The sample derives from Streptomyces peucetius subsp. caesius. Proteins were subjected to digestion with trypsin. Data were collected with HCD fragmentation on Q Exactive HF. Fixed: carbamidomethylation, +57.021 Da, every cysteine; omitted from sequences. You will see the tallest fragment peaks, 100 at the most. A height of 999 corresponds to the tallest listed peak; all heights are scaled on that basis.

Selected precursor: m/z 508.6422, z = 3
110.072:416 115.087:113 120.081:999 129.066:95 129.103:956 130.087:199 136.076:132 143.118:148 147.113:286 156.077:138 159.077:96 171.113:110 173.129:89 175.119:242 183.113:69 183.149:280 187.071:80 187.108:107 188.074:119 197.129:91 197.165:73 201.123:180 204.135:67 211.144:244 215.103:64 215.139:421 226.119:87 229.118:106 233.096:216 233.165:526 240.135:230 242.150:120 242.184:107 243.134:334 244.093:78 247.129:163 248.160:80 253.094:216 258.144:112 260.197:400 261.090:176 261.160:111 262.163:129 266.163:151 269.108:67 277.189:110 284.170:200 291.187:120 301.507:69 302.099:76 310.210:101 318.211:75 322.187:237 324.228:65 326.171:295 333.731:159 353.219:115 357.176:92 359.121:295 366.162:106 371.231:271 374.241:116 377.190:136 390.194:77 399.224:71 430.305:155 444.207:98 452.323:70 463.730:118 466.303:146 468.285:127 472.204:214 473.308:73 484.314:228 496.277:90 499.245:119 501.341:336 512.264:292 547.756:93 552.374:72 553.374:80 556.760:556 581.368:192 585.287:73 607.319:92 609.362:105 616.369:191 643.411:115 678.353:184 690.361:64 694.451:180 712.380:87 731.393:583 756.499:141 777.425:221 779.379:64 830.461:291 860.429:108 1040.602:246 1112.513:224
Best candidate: IEKLPLVDDAGILK
Confidence: 0.99
Not ruled out: none
Modified residues: none | Bonds covered: 11 of 13 | From protein: Inosine-5'-monophosphate dehydrogenase (guaB, A0ABY6IA49) | Order taken from the database: I1-E2, G11-I12
Peaks accounted for:
129.103 → y1-H2O
130.087 → y1-NH3
147.113 → y1
215.139 → a2
242.150 → int AGI
243.134 → b2
244.093 → int DAG
260.197 → y2
291.187 → b5²⁺
302.099 → int DDA
310.210 → int PLV
324.228 → int LPL
353.219 → b3-H2O
357.176 → int DAGI
359.121 → int DDAG
371.231 → b3
430.305 → y4
452.323 → int KLPL
466.303 → b4-H2O
468.285 → int EKLP
484.314 → b4
501.341 → y5
553.374 → a5
581.368 → b5
616.369 → y6
694.451 → b6
731.393 → y7
830.461 → y8
1040.602 → y10
Further peaks fit a co-eluting peptide: MELGLVGLGK (2+, m/z 508.80): y2 204.135, b2 261.090, y4 374.241, y5 473.308, y7 643.411, y8 756.499